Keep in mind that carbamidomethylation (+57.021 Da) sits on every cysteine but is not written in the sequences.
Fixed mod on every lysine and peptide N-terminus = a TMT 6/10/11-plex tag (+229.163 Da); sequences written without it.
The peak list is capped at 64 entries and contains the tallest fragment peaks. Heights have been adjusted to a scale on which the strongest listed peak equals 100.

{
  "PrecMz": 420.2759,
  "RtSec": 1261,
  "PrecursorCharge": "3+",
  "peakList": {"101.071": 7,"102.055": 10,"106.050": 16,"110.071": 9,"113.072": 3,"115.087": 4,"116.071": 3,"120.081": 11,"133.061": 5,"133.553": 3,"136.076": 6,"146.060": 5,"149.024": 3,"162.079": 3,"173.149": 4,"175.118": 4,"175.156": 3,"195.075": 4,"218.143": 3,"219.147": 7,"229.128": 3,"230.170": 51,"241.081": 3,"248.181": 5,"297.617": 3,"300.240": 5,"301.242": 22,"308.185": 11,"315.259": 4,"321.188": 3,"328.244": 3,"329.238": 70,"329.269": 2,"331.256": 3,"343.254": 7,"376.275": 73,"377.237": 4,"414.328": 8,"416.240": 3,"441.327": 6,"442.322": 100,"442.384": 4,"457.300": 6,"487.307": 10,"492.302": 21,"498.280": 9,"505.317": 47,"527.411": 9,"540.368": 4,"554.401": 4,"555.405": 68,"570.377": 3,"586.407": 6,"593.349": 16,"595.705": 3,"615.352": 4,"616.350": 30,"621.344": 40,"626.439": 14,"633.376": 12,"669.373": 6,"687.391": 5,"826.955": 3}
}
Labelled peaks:
376.28 → y1+
505.32 → y2+
633.38 → y3+
329.24 → b1+
442.32 → b2+
555.41 → b3+
626.44 → b4+
487.31 → y2-H2O+
616.35 → y3-NH3+
308.19 → y3-H2O++
687.39 → y4-NH3+
301.24 → a1+
414.33 → a2+
527.41 → a3+
101.07 → Q immonium
102.06 → E immonium
230.17 → intact tag
Putative peptide: VLIAQEK
Conf.: 98%
Could also be: none close
Modifications: only the fixed ones
Formula: C52[13C]8H105N11[15N]2O15
Error: -0.3 ppm
Intensity explained: 66%
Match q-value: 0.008
Neutral mass: 1257.806 Da
Order not shown by the fragments: none

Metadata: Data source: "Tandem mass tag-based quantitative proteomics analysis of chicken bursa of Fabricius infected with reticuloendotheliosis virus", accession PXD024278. The sample material stems from Gallus gallus. Recorded for this sample: strain: specific-pathogen-free chicken; material: bursa of Fabricius; fraction: 5. The digesting enzyme was trypsin. The instrument in this experiment was Q Exactive Plus; ions were fragmented by HCD.